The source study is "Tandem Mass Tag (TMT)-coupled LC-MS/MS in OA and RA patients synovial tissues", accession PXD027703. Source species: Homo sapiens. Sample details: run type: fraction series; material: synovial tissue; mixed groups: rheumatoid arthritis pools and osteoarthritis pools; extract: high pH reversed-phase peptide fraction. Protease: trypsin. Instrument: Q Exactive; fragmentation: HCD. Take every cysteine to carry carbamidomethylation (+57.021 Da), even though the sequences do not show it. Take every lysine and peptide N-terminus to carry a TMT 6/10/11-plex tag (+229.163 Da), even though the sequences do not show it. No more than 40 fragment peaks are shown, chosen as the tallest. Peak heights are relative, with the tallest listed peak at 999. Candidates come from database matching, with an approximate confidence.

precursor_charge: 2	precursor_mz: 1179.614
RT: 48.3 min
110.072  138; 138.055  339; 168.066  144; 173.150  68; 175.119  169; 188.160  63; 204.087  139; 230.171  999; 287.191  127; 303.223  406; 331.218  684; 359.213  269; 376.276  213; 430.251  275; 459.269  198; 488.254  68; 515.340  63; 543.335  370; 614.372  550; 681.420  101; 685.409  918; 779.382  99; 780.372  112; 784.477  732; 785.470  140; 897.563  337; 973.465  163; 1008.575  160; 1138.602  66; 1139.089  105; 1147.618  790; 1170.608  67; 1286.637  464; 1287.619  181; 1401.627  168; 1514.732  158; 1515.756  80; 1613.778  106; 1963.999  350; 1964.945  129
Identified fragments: 175.119 -> y1, 230.171 -> cleaved tag, 303.223 -> a1, 331.218 -> b1, 459.269 -> y4, 973.465 -> y8, 1147.618 -> parent-CH4SO^2, 1170.608 -> parent-H2O^2, 1286.637 -> y11, 1514.732 -> y13, 1963.999 -> y18-CH4SO
Rank 1: TPM(ox)GIVLDALEQQEEGINR
Probability: 90%
Mods: oxidation on M3
Chemical formula: C97[13C]4H169N26[15N]O35S
Theoretical neutral mass: 2357.2100 Da
Intensity explained: 42%
Bond coverage: 6 of 18
Protein match: PRA1 family protein 3 (ARL6IP5, O75915)
Residues: 160-178
Observed mass: 2357.213 Da